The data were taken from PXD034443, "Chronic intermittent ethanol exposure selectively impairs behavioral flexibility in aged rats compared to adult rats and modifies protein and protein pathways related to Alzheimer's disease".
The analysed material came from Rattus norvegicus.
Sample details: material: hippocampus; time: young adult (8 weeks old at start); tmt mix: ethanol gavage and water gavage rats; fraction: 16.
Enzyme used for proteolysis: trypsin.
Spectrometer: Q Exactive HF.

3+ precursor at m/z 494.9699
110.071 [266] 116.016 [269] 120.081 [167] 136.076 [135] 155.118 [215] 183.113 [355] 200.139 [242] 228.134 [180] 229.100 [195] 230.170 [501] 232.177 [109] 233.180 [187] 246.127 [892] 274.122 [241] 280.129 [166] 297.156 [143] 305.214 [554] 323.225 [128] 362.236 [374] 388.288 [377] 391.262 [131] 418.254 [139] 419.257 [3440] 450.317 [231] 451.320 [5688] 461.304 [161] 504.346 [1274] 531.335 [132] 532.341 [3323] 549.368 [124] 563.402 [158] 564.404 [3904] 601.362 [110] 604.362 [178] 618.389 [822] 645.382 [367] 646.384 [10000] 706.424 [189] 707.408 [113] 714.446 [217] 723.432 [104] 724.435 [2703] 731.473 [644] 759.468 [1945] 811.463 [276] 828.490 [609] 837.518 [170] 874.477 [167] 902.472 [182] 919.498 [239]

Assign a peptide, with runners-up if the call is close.
[TMTpro]-GGINIC[Carbamidomethyl]LK[TMTpro] (0.99)

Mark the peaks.
- 451.320: y1
- 564.404: y2
- 724.435: y3
- 837.518: y4
- 362.236: b1
- 419.257: b2
- 532.341: b3
- 646.384: b4
- 759.468: b5
- 919.498: b6
- 706.424: y3-H2O
- 707.408: y3-NH3
- 902.472: b6-NH3
- 391.262: a2
- 504.346: a3
- 618.389: a4
- 731.473: a5
- 200.139: internal-IN-CO
- 228.134: internal-IN
- 246.127: internal-IC[Carbamidomethyl]-CO
- 274.122: internal-IC[Carbamidomethyl]
- 305.214: intact tag

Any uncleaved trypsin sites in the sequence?
The peptide contains none.